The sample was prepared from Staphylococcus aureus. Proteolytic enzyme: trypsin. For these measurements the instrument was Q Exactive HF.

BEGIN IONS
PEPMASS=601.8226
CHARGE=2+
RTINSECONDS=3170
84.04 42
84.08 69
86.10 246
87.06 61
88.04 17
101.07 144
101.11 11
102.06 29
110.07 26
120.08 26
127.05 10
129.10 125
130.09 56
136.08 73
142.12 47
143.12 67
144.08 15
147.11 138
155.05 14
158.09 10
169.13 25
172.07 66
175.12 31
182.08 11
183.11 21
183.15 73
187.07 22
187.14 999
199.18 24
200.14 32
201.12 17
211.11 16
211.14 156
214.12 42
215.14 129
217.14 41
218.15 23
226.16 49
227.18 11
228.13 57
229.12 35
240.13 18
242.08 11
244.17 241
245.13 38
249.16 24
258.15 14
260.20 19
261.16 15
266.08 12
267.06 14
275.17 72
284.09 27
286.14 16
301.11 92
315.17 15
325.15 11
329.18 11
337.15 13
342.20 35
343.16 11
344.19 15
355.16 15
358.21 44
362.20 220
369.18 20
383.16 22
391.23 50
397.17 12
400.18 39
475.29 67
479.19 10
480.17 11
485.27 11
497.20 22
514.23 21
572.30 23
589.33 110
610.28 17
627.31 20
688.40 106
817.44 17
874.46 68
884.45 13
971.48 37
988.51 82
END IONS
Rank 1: TLNGEVNISGAK
P(correct): 0.99
Mods: none
Bonds covered: 10 of 11
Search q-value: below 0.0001
Protein: UDP-N-acetylglucosamine 1-carboxyvinyltransferase 2 (murA2, P65456)
Residues: 13-24
Taxon: Staphylococcus aureus
Matched peaks: 84.04: E-H2O immonium, 84.08: K-NH3 immonium, 86.10: L/I immonium, 87.06: N immonium, 101.11: K immonium, 102.06: E immonium, 129.10: y1-H2O, 130.09: y1-NH3, 144.08: internal NG-CO, 147.11: y1, 172.07: internal NG, 187.07: internal GE, 187.14: a2, 200.14: y2-H2O, 201.12: y2-NH3, 211.11: internal EV-H2O, 214.12: internal VN, 215.14: b2, 218.15: y2, 228.13: internal LN, 229.12: internal EV, 258.15: y3-NH3, 275.17: y3, 286.14: internal GEV, 301.11: internal NGE, 315.17: internal NIS, 325.15: internal EVN-H2O, 329.18: b3, 343.16: internal EVN, 344.19: y4-H2O, 362.20: y4, 369.18: b4-NH3, 400.18: internal NGEV, 475.29: y5, 572.30: y6-NH3, 589.33: y6, 688.40: y7, 817.44: y8, 874.46: y9, 971.48: y10-NH3, 988.51: y10